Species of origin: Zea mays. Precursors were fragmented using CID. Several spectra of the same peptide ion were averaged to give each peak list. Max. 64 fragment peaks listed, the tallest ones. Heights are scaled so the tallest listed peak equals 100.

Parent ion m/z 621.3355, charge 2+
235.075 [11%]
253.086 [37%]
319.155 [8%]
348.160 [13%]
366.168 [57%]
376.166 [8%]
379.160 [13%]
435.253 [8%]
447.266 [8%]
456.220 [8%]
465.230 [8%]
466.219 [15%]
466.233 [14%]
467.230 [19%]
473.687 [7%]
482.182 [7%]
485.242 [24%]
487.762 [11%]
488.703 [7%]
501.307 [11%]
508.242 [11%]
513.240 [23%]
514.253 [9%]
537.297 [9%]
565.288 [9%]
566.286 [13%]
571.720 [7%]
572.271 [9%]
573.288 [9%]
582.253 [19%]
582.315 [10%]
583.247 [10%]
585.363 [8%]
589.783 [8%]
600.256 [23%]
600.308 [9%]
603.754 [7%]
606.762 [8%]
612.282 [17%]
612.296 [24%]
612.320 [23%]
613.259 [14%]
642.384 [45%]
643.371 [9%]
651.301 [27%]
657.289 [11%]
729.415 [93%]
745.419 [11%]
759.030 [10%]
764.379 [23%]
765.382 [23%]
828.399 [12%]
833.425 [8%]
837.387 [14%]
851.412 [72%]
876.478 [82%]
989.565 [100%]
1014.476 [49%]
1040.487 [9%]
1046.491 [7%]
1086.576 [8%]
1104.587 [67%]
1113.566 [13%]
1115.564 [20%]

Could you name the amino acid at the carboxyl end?
Arginine, symbol R.

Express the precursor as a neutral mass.
With 1.00728 as the proton mass, (m/z − 1.00728) × 2 = 1240.656 Da.

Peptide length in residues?
A total of 11 residues.

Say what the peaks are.
b2-H2O+ (235.08); b2+ (253.09); b3-H2O+ (348.16); b3+ (366.17); a4+ (485.24); b4+ (513.24); b5-H2O+ (582.25); b5-NH3+ (583.25); y5+ (585.36); p-H2O++ (612.32); y6+ (642.38); b6+ (657.29); y7+ (729.42); b8-H2O+ (837.39); y8+ (876.48); y9+ (989.57); y10-H2O+ (1086.58); y10+ (1104.59)

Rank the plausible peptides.
HN(deam)LFSGPTLVR
Conf.: 99%
Lower-ranked matches: none